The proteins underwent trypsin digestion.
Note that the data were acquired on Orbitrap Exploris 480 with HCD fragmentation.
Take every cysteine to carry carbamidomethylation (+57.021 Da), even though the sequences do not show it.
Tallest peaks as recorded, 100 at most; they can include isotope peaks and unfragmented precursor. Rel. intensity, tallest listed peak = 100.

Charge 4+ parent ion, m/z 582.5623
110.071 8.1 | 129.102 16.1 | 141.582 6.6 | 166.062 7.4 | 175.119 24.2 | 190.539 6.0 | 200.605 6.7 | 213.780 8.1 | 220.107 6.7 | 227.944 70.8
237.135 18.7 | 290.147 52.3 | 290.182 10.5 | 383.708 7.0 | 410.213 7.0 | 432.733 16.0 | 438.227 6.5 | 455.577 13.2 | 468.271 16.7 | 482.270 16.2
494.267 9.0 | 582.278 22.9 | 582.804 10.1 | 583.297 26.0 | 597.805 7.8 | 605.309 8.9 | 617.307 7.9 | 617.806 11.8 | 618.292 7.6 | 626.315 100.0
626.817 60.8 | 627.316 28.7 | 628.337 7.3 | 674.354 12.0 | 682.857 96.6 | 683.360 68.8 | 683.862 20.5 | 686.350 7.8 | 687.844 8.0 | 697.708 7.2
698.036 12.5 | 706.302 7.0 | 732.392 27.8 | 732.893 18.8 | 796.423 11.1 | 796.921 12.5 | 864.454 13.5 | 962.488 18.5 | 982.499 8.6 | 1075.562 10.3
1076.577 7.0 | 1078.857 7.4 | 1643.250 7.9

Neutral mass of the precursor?
(m/z − 1.00728) × 4 = 2326.220 Da.

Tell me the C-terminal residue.
Arginine, symbol R.

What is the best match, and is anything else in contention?
VHKEIEQVIGSHRQPALDDR [0.99]

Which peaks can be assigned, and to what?
imm. H = 110.071, y1 = 175.119, b2 = 237.135, y2 = 290.147, b7(2+) = 432.733, y12(3+) = 455.577, b8(2+) = 482.270, b4 = 494.267, y10(2+) = 597.805, y11-H2O(2+) = 617.307, y11-NH3(2+) = 617.806, y11(2+) = 626.315, y11(2+) 13C = 626.817, y11(2+) 13C2 = 627.316, y12(2+) = 682.857, y12(2+) 13C = 683.360, y12(2+) 13C2 = 683.862, y6 = 686.350, y18(3+) = 697.708, y18(3+) 13C = 698.036, y13(2+) = 732.392, y13(2+) 13C = 732.893, y14(2+) = 796.423, y14(2+) 13C = 796.921, b7 = 864.454

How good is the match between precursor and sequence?
+2.5 ppm, based on a calculated m/z of 582.5608.